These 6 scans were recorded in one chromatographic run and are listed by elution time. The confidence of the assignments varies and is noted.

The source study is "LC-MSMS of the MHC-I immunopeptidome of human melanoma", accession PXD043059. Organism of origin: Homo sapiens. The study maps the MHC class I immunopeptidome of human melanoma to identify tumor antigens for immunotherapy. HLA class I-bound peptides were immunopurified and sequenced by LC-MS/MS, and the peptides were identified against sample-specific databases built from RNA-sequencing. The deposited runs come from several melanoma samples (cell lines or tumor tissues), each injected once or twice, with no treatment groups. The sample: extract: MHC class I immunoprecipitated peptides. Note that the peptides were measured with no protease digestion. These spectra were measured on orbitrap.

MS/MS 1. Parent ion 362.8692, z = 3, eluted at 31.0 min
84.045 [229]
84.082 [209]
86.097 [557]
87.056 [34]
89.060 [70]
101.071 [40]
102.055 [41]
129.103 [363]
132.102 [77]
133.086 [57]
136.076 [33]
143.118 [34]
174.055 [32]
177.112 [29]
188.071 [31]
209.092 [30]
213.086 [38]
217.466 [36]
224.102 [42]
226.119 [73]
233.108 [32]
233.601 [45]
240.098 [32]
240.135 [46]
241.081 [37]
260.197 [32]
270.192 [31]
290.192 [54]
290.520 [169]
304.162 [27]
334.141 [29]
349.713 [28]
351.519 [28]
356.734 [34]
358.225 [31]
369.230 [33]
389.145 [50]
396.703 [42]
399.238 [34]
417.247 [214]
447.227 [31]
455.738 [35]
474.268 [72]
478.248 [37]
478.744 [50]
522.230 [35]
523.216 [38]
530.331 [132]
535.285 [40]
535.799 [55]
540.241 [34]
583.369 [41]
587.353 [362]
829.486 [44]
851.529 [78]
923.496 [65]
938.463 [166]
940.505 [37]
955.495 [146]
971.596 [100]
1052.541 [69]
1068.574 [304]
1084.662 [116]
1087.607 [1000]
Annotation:
y1	132.102
y3	417.247
y4	530.331
y5	587.353
y6++	358.225
y7	829.486
b8	955.495
b8++	478.248
y3-H2O	399.238
y6-NH3++	349.713
b2-H2O	240.098
b2-NH3	241.081
b5-NH3	540.241
b8-NH3	938.463
a1	101.071
imm(E-H2O)	84.045
imm(K-NH3)	84.082
imm(L/I)	86.097
imm(N)	87.056
imm(E)	102.055
Candidates, best first:
* QENKGLREI, probability 0.99
PTMs: none
Precursor mass error: +2.6 ppm
Protein's organism: Homo sapiens

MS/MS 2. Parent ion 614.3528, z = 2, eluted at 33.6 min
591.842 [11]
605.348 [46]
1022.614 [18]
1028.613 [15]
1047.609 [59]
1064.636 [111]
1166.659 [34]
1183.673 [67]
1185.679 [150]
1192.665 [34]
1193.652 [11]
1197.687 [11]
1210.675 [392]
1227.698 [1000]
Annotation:
b8-H2O	1028.613
precursor-H2O++	605.348
precursor	1227.698
Candidates, best first:
* LTYRRRLSY, probability 0.60

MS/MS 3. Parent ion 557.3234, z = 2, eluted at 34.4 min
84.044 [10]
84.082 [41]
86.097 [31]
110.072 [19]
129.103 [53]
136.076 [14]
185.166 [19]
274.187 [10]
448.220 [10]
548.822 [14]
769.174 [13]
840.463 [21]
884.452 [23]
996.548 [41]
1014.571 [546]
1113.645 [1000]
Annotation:
y2	274.187
y8	1014.571
b7	840.463
b8	996.548
y7-NH3	884.452
a2	185.166
precursor	1113.645
imm(E-H2O)	84.044
imm(L/I)	86.097
Candidates, best first:
* VLNREVERV, probability 0.90
PTMs: none
Precursor mass error: +1.8 ppm
Protein's organism: Homo sapiens

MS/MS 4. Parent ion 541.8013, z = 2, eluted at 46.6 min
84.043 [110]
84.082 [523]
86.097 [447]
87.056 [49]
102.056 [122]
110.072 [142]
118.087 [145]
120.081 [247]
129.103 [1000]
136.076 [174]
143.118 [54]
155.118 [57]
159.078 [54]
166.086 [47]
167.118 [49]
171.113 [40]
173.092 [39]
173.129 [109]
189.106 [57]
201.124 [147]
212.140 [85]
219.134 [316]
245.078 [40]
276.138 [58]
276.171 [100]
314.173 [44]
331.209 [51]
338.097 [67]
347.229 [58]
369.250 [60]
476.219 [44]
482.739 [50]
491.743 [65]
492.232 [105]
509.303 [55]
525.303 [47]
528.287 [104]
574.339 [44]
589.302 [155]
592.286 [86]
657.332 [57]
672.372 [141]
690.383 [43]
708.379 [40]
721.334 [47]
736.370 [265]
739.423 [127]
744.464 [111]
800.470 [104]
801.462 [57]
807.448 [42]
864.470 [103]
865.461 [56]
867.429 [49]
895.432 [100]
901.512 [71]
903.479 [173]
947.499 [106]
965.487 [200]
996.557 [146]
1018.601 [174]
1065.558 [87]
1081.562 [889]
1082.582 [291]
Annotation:
y1	118.087
y2	219.134
y3	347.229
b2	276.138
b4	476.219
b5	589.302
b6	736.370
b7	864.470
y2-H2O	201.124
b2-CH4SO	212.140
b5-CH4SO	525.303
b6-CH4SO	672.372
b7-CH4SO	800.470
b8-CH4SO	901.512
b8-H2O	947.499
a6	708.379
internal AEI	314.173
imm(E-H2O)	84.043
imm(K-NH3)	84.082
imm(L/I)	86.097
imm(E)	102.056
imm(F)	120.081
Candidates, best first:
* KM[Oxidation]AEIFKTV, probability 0.99
PTMs: oxidation on M2
Precursor mass error: +3.6 ppm
Protein's organism: Homo sapiens

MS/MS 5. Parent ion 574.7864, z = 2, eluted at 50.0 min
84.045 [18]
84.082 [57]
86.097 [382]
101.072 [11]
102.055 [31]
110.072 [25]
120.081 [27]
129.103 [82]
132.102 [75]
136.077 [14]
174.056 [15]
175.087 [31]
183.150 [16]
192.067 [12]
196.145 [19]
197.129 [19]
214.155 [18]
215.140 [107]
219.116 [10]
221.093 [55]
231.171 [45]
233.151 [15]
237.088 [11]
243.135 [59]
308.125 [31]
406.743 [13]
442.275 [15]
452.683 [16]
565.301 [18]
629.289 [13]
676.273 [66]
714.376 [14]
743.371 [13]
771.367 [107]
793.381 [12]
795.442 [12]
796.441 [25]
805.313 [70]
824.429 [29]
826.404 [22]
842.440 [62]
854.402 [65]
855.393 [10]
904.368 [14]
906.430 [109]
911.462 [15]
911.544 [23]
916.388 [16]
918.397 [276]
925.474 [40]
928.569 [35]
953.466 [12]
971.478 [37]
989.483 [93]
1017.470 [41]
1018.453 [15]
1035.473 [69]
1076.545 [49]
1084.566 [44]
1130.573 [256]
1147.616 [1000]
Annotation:
y1	132.102
y2	231.171
y8	906.430
y9	1035.473
b2	243.135
b5	629.289
b7	771.367
b8	918.397
b9	1017.470
y8-CH4SO	842.440
y9-CH4SO	971.478
y9-NH3	1018.453
b8-CH4SO	854.402
b9-CH4SO	953.466
a2	215.140
a7	743.371
imm(E-H2O)	84.045
imm(L/I)	86.097
imm(E)	102.055
Candidates, best first:
* IEDDRAAM[Oxidation]VI, probability 0.99
PTMs: oxidation on M8
Precursor mass error: +3.4 ppm
Protein's organism: Homo sapiens

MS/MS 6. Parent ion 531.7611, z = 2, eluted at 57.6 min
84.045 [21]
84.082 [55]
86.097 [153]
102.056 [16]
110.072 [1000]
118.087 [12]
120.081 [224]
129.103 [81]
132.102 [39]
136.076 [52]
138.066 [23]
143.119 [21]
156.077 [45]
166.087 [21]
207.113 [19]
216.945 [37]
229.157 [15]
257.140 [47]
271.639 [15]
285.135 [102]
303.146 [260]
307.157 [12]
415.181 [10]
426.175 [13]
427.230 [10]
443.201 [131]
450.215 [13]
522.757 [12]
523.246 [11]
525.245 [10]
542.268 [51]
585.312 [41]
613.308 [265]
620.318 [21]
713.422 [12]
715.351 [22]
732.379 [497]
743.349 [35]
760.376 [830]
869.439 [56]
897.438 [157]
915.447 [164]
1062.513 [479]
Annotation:
y1	166.087
y2	303.146
y3	450.215
y5	620.318
b4	443.201
b5	542.268
b5++	271.639
b6	613.308
b6++	307.157
b7	760.376
b8	897.438
y2-H2O	285.135
b4-NH3	426.175
b5-NH3	525.245
b7-NH3	743.349
a6	585.312
a7	732.379
a8	869.439
precursor-H2O++	522.757
precursor-NH3++	523.246
precursor	1062.513
imm(H)	110.072
imm(F)	120.081
Candidates, best first:
* RGNDVAFHF, probability 0.99
PTMs: none
Precursor mass error: +3.2 ppm
Protein's organism: Homo sapiens